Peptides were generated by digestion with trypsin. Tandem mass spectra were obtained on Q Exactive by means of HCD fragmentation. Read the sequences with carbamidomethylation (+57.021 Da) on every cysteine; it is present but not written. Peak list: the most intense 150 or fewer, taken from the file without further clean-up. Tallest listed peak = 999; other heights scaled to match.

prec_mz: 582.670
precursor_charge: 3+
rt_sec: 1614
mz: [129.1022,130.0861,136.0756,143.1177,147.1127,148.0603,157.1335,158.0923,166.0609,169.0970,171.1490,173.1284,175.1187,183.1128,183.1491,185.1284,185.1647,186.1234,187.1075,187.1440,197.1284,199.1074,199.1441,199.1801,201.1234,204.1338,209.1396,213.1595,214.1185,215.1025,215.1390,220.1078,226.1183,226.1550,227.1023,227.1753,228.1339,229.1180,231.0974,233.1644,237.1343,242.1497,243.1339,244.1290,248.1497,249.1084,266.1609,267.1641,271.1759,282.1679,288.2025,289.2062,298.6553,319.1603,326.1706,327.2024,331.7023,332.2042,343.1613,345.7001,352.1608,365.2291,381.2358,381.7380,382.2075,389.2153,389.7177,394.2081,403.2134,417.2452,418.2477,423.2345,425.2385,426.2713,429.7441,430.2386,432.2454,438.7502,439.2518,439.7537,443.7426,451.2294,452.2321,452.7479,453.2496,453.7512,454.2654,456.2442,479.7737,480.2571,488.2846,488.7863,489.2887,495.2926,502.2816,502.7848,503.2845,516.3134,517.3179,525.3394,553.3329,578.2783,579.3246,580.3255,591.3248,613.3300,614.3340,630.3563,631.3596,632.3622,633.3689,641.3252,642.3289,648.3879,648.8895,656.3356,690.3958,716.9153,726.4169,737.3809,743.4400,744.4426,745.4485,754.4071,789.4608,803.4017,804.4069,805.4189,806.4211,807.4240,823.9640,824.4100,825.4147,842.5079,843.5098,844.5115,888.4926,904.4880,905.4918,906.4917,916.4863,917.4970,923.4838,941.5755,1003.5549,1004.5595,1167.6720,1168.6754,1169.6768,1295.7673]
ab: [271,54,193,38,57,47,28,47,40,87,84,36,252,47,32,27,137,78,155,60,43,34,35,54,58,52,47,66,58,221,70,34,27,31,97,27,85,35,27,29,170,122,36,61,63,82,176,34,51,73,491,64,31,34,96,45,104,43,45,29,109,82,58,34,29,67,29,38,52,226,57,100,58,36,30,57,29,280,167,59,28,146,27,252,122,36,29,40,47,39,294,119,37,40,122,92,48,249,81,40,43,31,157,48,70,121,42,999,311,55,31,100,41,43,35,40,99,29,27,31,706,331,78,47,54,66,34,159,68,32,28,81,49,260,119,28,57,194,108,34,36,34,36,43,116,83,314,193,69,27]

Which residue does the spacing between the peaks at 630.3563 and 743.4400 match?
Spacing 113.0837 -> leucine or isoleucine (L/I), residue mass 113.0841.

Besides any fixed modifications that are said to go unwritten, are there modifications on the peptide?
No, none to report.

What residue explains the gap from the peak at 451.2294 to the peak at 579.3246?
Delta = 128.0952; match: lysine (K) (residue mass 128.0950).

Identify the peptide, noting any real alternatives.
VDVHKPEVVINVEIR - 99%

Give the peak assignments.
mz,ion
158.0923,y1-NH3
171.1490,VV-CO internal
175.1187,y1
185.1647,VI-CO internal
186.1234,NV-CO internal
187.1075,a2
199.1074,PE-CO internal
199.1441,VV internal
201.1234,EV-CO internal
209.1396,VH-CO internal
213.1595,VI internal
214.1185,NV internal
215.1025,b2
215.1390,EI-CO internal
226.1183,b4(2+)
226.1550,KP internal
227.1023,PE internal
228.1339,IN internal
229.1180,EV internal
237.1343,VH internal
243.1339,EI internal
266.1609,HK internal
267.1641,HK internal 13C
271.1759,y2-NH3
288.2025,y2
289.2062,y2 13C
326.1706,PEV internal
327.2024,VIN internal
343.1613,NVE internal
352.1608,DVH internal
365.2291,VHK internal
394.2081,b7-H2O(2+)
403.2134,b7(2+)
417.2452,y3
418.2477,y3 13C
423.2345,a4
425.2385,PEVV internal
426.2713,VVIN internal
443.7426,b8-H2O(2+)
451.2294,b4
452.2321,b4 13C
452.7479,b8(2+)
453.2496,b8(2+) 13C
453.7512,b8(2+) 13C2
454.2654,KPEV internal
456.2442,INVE internal
480.2571,DVHK internal
502.2816,b9(2+)
502.7848,b9(2+) 13C
503.2845,b9(2+) 13C2
516.3134,y4
517.3179,y4 13C
579.3246,b5
580.3255,b5 13C
613.3300,y5-NH3
614.3340,y5-NH3 13C
630.3563,y5
631.3596,y5 13C
632.3622,y5 13C2
633.3689,y5 13C3
648.3879,y11(2+)
648.8895,y11(2+) 13C
716.9153,y12(2+)
726.4169,y6-NH3
743.4400,y6
744.4426,y6 13C
745.4485,y6 13C2
805.4189,b7
806.4211,b7 13C
807.4240,b7 13C2
823.9640,y14(2+)
842.5079,y7
843.5098,y7 13C
844.5115,y7 13C2
904.4880,b8
905.4918,b8 13C
906.4917,b8 13C2
941.5755,y8
1003.5549,b9
1004.5595,b9 13C
1167.6720,y10
1168.6754,y10 13C
1169.6768,y10 13C2
1295.7673,y11

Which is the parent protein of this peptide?
Probable tRNA sulfurtransferase (thiI, C7GD47), residues 144 to 158.

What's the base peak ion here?
The annotation at m/z 630.3563 is y5, which stands for the last 5 residues (NVEIR), charge 1+.

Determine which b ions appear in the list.
b2, b4, b5, b7, b8 and b9.